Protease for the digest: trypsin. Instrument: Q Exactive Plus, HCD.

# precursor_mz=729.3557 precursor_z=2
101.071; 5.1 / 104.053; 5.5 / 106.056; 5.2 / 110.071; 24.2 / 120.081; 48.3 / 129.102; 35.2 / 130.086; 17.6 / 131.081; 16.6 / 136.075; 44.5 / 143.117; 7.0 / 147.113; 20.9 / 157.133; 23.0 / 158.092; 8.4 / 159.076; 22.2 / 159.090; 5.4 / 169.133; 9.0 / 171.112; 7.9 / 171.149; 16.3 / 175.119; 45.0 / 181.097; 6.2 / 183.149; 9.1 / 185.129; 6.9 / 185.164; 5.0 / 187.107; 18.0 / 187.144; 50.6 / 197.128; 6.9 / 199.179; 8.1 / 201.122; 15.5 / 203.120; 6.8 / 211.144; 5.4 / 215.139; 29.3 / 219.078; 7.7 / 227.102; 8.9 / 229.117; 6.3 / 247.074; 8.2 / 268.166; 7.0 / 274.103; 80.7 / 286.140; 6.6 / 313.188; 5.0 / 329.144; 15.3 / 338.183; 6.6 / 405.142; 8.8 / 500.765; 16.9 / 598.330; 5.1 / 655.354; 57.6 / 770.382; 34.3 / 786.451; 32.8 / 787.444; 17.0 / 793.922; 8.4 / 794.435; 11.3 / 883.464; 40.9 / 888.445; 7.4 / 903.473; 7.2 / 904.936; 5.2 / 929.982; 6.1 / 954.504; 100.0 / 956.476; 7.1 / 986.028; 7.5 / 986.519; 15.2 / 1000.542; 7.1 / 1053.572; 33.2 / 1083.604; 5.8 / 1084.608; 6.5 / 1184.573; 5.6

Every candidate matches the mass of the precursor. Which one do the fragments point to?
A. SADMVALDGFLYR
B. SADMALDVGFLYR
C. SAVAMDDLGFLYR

SADMVALDGFLYR (A). Counting the matched b and y ions gives 11 for A, 8 for B and 6 for C.

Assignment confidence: almost certain, 99%
Annotation: immonium M at 104.053; immonium F at 120.081; a2 at 131.081; immonium Y at 136.075; internal VA-28 at 143.117; internal AL-28 at 157.133; y1-17 at 158.092; b2 at 159.076; internal VA at 171.112; y1 at 175.119; internal AL at 185.129; internal LD-28 at 201.122; internal DM-28 at 219.078; internal LD at 229.117; internal DM at 247.074; b3 at 274.103; internal LDG at 286.140; y2 at 338.183; b4 at 405.142; y4 at 598.330; y5 at 655.354; y6 at 770.382; y7 at 883.464; y8 at 954.504; y9 at 1053.572